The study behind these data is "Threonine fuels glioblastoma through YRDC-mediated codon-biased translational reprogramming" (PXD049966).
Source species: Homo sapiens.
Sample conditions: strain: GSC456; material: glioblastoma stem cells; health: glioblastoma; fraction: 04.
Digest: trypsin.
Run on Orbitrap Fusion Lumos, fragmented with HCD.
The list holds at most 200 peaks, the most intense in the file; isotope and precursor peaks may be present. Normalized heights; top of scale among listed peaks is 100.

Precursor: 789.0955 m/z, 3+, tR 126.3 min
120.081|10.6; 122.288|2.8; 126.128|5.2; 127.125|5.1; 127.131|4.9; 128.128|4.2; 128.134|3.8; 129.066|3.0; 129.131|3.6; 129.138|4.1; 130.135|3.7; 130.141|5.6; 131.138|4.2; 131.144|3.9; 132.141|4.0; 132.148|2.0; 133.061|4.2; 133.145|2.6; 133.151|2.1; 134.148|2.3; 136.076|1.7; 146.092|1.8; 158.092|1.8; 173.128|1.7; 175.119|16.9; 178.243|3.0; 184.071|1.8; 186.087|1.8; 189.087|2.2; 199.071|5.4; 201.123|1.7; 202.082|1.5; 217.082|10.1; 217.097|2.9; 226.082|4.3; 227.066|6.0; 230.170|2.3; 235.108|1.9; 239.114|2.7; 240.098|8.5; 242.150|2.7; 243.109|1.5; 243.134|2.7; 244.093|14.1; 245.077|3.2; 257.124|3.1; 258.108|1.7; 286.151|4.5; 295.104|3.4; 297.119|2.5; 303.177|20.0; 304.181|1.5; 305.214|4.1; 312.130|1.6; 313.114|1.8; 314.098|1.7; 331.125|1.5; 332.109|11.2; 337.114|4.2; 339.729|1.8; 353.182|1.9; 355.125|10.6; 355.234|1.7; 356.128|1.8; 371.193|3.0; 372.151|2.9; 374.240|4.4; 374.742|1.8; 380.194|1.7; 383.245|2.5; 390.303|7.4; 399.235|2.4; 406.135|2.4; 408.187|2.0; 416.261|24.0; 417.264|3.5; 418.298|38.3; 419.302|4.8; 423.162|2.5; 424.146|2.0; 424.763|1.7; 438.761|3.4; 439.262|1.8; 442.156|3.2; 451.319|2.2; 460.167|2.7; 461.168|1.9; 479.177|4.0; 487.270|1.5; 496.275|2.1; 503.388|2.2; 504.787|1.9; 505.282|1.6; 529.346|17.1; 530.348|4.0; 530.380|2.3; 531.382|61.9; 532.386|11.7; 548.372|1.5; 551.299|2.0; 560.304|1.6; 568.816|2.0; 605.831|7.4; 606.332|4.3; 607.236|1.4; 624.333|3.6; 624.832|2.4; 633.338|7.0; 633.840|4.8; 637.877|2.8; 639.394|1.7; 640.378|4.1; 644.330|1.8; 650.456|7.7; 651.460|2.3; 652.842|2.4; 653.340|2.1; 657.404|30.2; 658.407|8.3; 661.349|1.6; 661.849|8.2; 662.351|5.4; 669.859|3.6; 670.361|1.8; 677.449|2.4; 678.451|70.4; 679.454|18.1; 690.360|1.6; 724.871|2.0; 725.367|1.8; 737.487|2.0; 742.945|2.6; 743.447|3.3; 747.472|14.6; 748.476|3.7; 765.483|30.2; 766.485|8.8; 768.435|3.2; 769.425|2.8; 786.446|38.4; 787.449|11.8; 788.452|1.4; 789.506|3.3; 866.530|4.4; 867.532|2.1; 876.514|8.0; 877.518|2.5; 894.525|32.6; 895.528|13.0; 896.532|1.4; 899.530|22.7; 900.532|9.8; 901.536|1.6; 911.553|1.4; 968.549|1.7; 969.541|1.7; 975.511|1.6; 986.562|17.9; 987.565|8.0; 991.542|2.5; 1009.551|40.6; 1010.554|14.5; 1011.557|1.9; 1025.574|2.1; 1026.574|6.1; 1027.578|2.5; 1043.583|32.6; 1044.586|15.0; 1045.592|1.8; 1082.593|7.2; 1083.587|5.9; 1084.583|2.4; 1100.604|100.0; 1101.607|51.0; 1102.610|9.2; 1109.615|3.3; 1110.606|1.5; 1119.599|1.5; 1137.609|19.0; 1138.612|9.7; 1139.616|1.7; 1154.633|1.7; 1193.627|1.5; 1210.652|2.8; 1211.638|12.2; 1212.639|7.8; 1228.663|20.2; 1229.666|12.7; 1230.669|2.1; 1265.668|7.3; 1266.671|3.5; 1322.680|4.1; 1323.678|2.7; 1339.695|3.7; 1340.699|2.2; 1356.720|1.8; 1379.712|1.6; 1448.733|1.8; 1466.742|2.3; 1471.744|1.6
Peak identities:
- y1 +R, 175.119
- y2 +Q, 303.177
- y3 +L, 416.261
- y4 +L, 529.346
- y5 +Q, 657.404
- y6 +E, 786.446
- y7 +L, 899.530
- y8 +S, 986.562
- y9 +G, 1043.583
- y10 +G, 1100.604
- y11 +Q, 1228.663
- y12 +Q, 1356.720
- y13 +D, 1471.744
- b1 +(+304.21)-L, 418.298
- b2 +L, 531.382
- b3 +F, 678.451
- b4 +S, 765.483
- b5 +E, 894.525
- b6 +D, 1009.551
- b7 +Q, 1137.609
- b8 +Q, 1265.668
- b9 +G, 1322.680
- b10 +G, 1379.712
- b11 +S, 1466.742
- y1-NH3, 158.092
- y2-NH3, 286.151
- y3-NH3, 399.235
- y5-NH3, 640.378
- y6-H2O, 768.435
- y6-NH3, 769.425
- y8-H2O, 968.549
- y9-H2O, 1025.574
- y10-H2O, 1082.593
- y11-H2O, 1210.652
- y11-NH3, 1211.638
- y11-H2O^2, 605.831
- y12-NH3, 1339.695
- y12-H2O^2, 669.859
- b4-H2O, 747.472
- b5-H2O, 876.514
- b6-H2O, 991.542
- b7-H2O, 1119.599
- b11-H2O, 1448.733
- a1, 390.303
- a2, 503.388
- a3, 650.456
- a4, 737.487
- a5, 866.530
- a7, 1109.615
- internal SL-CO, 173.128
- internal GGS-H2O, 184.071
- internal QG, 186.087
- internal SE-CO, 189.087
- internal SE-H2O, 199.071
- internal SL, 201.123
- internal GGS, 202.082
- internal SE, 217.082
- internal FS-H2O, 217.097
- internal ED-H2O, 227.066
- internal FS, 235.108
- internal EQ-H2O, 240.098
- internal QL, 242.150
- internal QGG, 243.109
- internal LE, 243.134
- internal DQ, 244.093
- internal ED, 245.077
- internal QQ, 257.124
- internal EQ, 258.108
- internal SED-H2O, 314.098
- internal SED, 332.109
- internal LEQ-H2O, 353.182
- internal QLL, 355.234
- internal LEQ, 371.193
- internal DQQ, 372.151
- internal SEDQ, 460.167
- internal FSED, 479.177
- imm F, 120.081
- tag ion, 305.214
- reporter ion, 126.128
- reporter ion, 127.125
- reporter ion, 127.131
- reporter ion, 128.128
- reporter ion, 128.134
- reporter ion, 129.131
- reporter ion, 129.138
- reporter ion, 130.135
- reporter ion, 130.141
- reporter ion, 131.138
- reporter ion, 131.144
- reporter ion, 132.141
- reporter ion, 132.148
- reporter ion, 133.145
- reporter ion, 133.151
- reporter ion, 134.148
- y2 isotope, 304.181
- y3 isotope, 417.264
- b1 isotope, 419.302
- y4 isotope, 530.348
- b2 isotope, 532.386
- y11-H2O^2 isotope, 606.332
- a3 isotope, 651.460
- y5 isotope, 658.407
- y12-H2O^2 isotope, 670.361
- b3 isotope, 679.454
- b4-H2O isotope, 748.476
- b4 isotope, 766.485
- y6 isotope, 787.449
- y6 2nd isotope, 788.452
- a5 isotope, 867.532
- b5-H2O isotope, 877.518
- b5 isotope, 895.528
- b5 2nd isotope, 896.532
- y7 isotope, 900.532
- y7 2nd isotope, 901.536
- y8 isotope, 987.565
- b6 isotope, 1010.554
- b6 2nd isotope, 1011.557
- y9 isotope, 1044.586
- y9 2nd isotope, 1045.592
- y10 isotope, 1101.607
- y10 2nd isotope, 1102.610
- b7 isotope, 1138.612
- b7 2nd isotope, 1139.616
- y11-NH3 isotope, 1212.639
- y11 isotope, 1229.666
- y11 2nd isotope, 1230.669
- b8 isotope, 1266.671
- b9 isotope, 1323.678
- y12-NH3 isotope, 1340.699
Candidates, best first:
1. (+304.21)-LLFSEDQQGGSLEQLLQR - near certain, 99%
Mods: a TMTpro tag on the N-terminus; Molecular formula: C97[13C]7H170N26[15N]2O34; Calculated mass: 2364.2610 Da; Share of listed intensity explained: 86%; Protein: SUN domain-containing protein 1 (SUN1, O94901); Protein positions: 519-536; Taxon: Homo sapiens; Neutral mass: 2364.265 Da